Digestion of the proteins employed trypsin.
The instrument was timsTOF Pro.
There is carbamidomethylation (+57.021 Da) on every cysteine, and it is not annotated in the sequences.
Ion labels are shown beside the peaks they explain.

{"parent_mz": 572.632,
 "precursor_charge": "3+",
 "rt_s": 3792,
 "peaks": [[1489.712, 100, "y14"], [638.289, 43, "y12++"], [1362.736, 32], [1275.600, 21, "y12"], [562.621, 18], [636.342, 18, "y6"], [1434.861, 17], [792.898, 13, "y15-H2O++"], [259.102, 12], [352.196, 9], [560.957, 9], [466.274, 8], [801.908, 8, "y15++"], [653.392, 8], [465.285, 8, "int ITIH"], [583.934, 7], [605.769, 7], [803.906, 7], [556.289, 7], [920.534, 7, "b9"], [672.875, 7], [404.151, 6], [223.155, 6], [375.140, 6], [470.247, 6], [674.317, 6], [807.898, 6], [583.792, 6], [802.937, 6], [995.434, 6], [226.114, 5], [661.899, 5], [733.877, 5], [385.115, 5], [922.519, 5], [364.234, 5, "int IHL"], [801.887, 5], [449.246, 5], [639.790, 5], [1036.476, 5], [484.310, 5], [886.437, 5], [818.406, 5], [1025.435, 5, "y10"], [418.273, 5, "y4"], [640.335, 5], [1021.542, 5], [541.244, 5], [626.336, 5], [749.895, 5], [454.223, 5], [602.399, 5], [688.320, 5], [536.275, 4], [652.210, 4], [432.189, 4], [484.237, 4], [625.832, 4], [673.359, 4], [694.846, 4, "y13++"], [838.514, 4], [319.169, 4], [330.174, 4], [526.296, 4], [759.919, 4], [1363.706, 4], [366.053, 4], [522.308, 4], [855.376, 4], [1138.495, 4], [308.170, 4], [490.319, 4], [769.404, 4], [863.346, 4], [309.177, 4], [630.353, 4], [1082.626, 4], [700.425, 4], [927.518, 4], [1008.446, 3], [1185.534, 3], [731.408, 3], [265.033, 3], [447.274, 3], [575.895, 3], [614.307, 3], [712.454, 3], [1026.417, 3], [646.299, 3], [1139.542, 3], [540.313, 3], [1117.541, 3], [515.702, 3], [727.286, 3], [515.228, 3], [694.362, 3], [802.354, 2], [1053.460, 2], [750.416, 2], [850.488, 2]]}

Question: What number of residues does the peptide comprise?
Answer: Residue count: 16.

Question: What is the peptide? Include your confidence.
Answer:
* IITIHLGN[+0.9840]GCSMTAVK: confident, 98%